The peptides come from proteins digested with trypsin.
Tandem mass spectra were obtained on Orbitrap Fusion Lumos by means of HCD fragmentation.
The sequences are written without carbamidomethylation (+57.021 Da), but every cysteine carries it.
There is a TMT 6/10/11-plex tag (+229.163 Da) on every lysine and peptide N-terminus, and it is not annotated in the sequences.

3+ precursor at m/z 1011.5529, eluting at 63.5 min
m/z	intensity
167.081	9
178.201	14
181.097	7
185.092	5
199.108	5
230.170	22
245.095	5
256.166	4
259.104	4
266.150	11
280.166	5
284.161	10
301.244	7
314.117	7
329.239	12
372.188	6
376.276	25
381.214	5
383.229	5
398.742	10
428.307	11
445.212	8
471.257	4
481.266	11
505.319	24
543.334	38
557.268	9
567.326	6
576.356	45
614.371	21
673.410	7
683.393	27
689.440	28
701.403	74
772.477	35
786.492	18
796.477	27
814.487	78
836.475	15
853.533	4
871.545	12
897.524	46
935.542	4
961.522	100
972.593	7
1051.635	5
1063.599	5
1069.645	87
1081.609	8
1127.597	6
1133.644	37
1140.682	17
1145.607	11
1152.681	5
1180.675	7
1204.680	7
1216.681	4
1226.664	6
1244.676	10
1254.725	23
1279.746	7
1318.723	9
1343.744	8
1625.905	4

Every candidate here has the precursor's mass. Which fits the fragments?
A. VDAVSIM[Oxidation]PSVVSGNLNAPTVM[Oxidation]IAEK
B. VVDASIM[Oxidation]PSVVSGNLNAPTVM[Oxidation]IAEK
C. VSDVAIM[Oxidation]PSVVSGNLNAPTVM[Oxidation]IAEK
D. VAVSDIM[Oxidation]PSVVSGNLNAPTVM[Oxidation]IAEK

B
Matched ions (b and y): 18 for A, 20 for B, 17 for C and 17 for D.

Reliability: 99%
Explained peaks: 376.276: y1, 505.319: y2, 576.356: y3, 689.440: y4, 836.475: y5, 935.542: y6, 1133.644: y8, 567.326: y8++, 1204.680: y9, 1318.723: y10, 329.239: b1, 428.307: b2, 543.334: b3, 614.371: b4, 701.403: b5, 814.487: b6, 961.522: b7, 1145.607: b9, 1244.676: b10, 1343.744: b11, 280.166: y3-NH3++, 772.477: y5-CH4SO, 871.545: y6-CH4SO, 972.593: y7-CH4SO, 1069.645: y8-CH4SO, 1140.682: y9-CH4SO, 1254.725: y10-CH4SO, 1625.905: y14-CH4SO, 683.393: b5-H2O, 796.477: b6-H2O, 897.524: b7-CH4SO, 1081.609: b9-CH4SO, 1127.597: b9-H2O, 1180.675: b10-CH4SO, 1226.664: b10-H2O, 1279.746: b11-CH4SO, 301.244: a1, 673.410: a5, 786.492: a6, 1216.681: a10, 167.081: PS-H2O internal, 181.097: PT-H2O internal, 185.092: PS internal, 199.108: PT internal, 245.095: M[Oxidation]P internal, 259.104: SGN internal, 266.150: PSV-H2O internal, 284.161: PSV internal, 372.188: SGNL internal, 383.229: PSVV internal, 445.212: SIM[Oxidation]P internal, 230.170: tag ion